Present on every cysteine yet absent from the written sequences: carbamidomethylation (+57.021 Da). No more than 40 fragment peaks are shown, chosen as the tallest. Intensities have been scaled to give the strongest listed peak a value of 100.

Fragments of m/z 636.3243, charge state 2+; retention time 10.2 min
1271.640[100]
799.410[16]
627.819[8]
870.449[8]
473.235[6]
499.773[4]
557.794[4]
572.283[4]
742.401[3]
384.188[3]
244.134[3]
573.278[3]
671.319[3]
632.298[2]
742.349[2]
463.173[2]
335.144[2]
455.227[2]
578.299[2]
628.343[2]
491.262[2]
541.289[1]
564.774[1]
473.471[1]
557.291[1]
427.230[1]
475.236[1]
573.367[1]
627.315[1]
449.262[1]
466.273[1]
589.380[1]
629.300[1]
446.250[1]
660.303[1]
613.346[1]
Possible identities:
1. GTDKAGEFYRK	99%
Modifications: none
Chemical formula: C56H86N16O18
Theoretical neutral mass: 1270.6306 Da
Share of listed intensity explained: 79%
Backbone bonds with an ion: 7 of 10
Labelled peaks: precursor = 1271.640, y6 = 799.410, precursor-NH3^2 = 627.819, y7 = 870.449, b5 = 473.235, y8^2 = 499.773, y5 = 742.401, b4-H2O = 384.188, b5-H2O = 455.227, y8-NH3^2 = 491.262, y9^2 = 557.291, precursor-H2O^2 = 627.315, y3 = 466.273, y4 = 613.346

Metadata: Sample from Flavobacterium johnsoniae. Recorded for this sample: medium: CYE medium. Protease for the digest: trypsin. The spectra were recorded on timsTOF Pro.